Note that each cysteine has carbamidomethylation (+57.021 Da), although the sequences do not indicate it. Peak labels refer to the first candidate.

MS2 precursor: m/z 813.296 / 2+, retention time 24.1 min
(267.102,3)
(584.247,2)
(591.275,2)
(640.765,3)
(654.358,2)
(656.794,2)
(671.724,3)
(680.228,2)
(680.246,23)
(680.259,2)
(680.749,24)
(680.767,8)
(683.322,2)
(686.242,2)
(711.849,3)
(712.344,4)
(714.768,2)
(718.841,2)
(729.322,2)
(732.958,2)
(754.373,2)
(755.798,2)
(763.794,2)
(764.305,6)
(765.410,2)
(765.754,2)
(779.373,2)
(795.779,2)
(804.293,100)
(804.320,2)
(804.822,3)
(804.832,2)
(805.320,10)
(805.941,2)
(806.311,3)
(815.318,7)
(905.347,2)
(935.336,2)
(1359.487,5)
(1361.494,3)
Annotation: {"y6": 905.347, "y9 +PNY(+79.97)": 1359.487, "y9^2": 680.246, "b7": 935.336, "y9-NH3^2": 671.724, "precursor-H3PO4^2": 764.305, "precursor-H2O^2": 804.293, "y9^2 M+1": 680.749}
Putative peptide: EHPNY(+79.97)VDCY(+79.97)LR
How sure: 90%
Mods: phosphorylation on Y5 and phosphorylation on Y9; Molecular formula: C64H94N18O26P2S; Share of listed intensity explained: 64%; Bond coverage: 3 of 10; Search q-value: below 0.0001; Precursor neutral mass: 1624.577 Da; Order not fixed by the main ion series: E1-H2, P3-Y5, V6-D7, C8-R11

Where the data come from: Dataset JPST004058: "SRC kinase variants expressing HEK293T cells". Organism: Homo sapiens. HEK293T cells expressing GFP-fused SRC kinase domain variants were compared with GFP-only control cells. Phosphopeptides were enriched and analysed by phosphoproteomics to study the effects of the variants. Experimental condition: strain: HEK293T; material: cell lysate; extract: TiO2 phosphopeptide enrichment. Protein cleavage by trypsin.